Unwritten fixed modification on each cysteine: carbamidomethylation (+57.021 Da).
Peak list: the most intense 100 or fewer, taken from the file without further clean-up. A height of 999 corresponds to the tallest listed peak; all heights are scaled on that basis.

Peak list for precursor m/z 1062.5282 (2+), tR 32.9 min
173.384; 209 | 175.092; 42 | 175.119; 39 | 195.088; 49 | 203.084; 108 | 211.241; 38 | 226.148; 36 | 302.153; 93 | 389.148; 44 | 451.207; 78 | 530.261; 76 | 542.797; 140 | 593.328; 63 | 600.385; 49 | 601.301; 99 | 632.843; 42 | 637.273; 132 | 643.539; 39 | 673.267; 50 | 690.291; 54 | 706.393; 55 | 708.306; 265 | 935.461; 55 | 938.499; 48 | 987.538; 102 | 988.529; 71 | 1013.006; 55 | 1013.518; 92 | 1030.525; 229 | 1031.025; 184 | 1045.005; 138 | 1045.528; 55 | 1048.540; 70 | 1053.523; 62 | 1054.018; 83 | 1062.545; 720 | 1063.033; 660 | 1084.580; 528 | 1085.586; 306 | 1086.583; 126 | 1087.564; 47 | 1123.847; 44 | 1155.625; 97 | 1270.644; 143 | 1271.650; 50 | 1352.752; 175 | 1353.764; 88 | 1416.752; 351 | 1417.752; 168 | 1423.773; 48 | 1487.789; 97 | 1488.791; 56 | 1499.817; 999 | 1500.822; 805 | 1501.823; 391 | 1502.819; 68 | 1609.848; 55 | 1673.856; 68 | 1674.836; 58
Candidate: GHGAGAGEAPATVLNDIM[Oxidation]TVAR
Conf.: 90%
Calculated mass: 2123.0430 Da; Precursor mass error: -0.5 ppm; Cleavages seen: 8 of 21; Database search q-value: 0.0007; Protein: Glutathione-independent formaldehyde dehydrogenase (fdhA, A0A0D8FW21); Organism: Ferrimicrobium acidiphilum; Residues the ladder does not order: G1-H2, G3-A6, G7-E8, P10-V13, N15-D16, I17-A21
Annotated peaks:
mz,ion
175.119,y1
195.088,b2
451.207,b6
637.273,b8
690.291,b9-18
706.393,y6
708.306,b9
935.461,y8
1030.525,prec-64^2
1031.025,prec-64^2+i
1048.540,y9
1053.523,prec-18^2
1054.018,prec-18^2+i
1352.752,y13-64
1353.764,y13-64+i
1416.752,y13
1417.752,y13+i
1487.789,y14
1488.791,y14+i
1609.848,y16-64
1673.856,y16

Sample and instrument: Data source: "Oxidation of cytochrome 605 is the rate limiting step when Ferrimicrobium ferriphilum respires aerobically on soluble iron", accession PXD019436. The sample was sourced from Ferrimicrobium acidiphilum DSM 19497. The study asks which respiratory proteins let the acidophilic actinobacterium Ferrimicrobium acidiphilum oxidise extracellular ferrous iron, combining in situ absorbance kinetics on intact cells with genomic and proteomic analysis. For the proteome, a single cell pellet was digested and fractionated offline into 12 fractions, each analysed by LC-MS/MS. Sample conditions: strain: DSM 19497; material: cells. Proteins were proteolysed with trypsin. For these measurements the instrument was Orbitrap Fusion and fragmentation was done by HCD.